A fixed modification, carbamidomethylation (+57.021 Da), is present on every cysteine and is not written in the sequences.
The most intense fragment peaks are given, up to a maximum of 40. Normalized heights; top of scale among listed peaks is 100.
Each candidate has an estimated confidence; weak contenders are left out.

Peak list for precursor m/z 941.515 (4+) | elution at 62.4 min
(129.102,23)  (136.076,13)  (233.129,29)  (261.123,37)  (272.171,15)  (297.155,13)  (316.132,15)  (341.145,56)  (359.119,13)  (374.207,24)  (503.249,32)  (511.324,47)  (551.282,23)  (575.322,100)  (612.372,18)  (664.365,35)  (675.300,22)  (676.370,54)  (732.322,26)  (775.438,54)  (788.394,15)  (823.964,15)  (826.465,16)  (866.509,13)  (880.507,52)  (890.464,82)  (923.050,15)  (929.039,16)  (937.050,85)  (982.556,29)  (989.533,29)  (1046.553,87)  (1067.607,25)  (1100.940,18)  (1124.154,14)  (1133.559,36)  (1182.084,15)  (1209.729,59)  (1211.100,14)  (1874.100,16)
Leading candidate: KITLQNGKLNVPENPIIPYIEGDGIGVDVTPAM[Oxidation]LK
Posterior probability: 90%
Modified residues: oxidation on M33
Monoisotopic mass: 3762.0277 Da
Bond coverage: 10 of 34
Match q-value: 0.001
From protein: Isocitrate dehydrogenase [NADP] (icd, P08200)
Protein positions: 13-47
Protein's organism: Escherichia coli
Precursor neutral mass: 3762.031 Da
Stretches of unproven order: K1-V11, P12-P15, P18-I25, P31-K35
Peak identities: y5 575.322; y10 1046.553; b17^2 937.050; y8 890.464; b11 1209.729; PEN internal 341.145; y6 676.370; y7 775.438; b16^2 880.507; y5-CH4SO 511.324; PY internal 261.123; PENPII internal 664.365; PYIE internal 503.249; y9 989.533; PY-CO internal 233.129; y10-CH4SO 982.556; IPY internal 374.207; y1-H2O 129.102; PENPI internal 551.282; PYIEGD internal 675.300; y6-CH4SO 612.372; y8-CH4SO 826.465; PAM[Oxidation] internal 316.132; b15^2 823.964; EGDG internal 359.119; b8-NH3 866.509; immonium Y 136.076

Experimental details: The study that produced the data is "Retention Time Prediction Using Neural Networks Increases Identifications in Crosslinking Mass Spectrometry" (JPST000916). The origin of the sample is Escherichia coli. Sample conditions: material: Fanconi anaemia monoubiquitin ligase complex; extract: SCX fractionation; fraction: SCX 17. Peptides were generated by digestion with trypsin. Acquisition instrument: Q Exactive.